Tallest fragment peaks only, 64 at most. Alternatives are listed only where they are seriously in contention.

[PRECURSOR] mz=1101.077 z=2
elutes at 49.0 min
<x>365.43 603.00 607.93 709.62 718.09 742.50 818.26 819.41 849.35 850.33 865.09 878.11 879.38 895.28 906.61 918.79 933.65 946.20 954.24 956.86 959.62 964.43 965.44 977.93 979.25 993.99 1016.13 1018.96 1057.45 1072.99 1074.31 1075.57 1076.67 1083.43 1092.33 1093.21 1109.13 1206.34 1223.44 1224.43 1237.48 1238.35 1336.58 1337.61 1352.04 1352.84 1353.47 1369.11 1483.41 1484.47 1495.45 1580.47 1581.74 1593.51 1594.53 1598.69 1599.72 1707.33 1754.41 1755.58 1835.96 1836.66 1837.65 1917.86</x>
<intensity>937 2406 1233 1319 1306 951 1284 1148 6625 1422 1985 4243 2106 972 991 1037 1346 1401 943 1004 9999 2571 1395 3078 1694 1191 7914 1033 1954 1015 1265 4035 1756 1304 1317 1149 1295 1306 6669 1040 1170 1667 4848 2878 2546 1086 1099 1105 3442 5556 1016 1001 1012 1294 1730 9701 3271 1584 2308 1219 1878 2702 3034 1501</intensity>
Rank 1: VALYGVDFLMQDKLNEFAK 99%
Explained intensity: 62%; Bond coverage: 12 of 18; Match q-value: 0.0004; Protein: Formate acetyltransferase (C8U37_10827, A0A2T5IKY9); Position in protein: 177-195; Taxon: Trichococcus patagoniensis; Neutral mass: 2200.139 Da
Assigned peaks: y16²⁺ (959.62) | y13 (1598.69) | y17²⁺ (1016.13) | y10 (1223.44) | y7 (849.35) | y11 (1336.58) | y15²⁺ (878.11) | y12 (1483.41) | y13 13C (1599.72) | b16 13C (1837.65) | y11 13C (1337.61) | b16 (1836.66) | y8 (964.43) | b6 (603.00) | b8 (865.09) | y16 (1917.86) | y7 13C (850.33) | y8 13C (965.44) | y9 (1092.33) | b7 (718.09) | y10-NH3 (1206.34) | b10 (1109.13) | b14 (1593.51) | y9-H2O (1074.31) | y5 (607.93) | b11 (1237.48) | y9 13C (1093.21) | y10 13C (1224.43) | b16²⁺ (918.79) | y12²⁺ (742.50)

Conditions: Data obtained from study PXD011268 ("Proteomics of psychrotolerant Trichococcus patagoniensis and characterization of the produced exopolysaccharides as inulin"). Origin (species): Trichococcus patagoniensis. Digestion enzyme: trypsin. Run on LTQ Orbitrap, fragmented with CID. The fragment scans are low resolution (about ±0.5 m/z).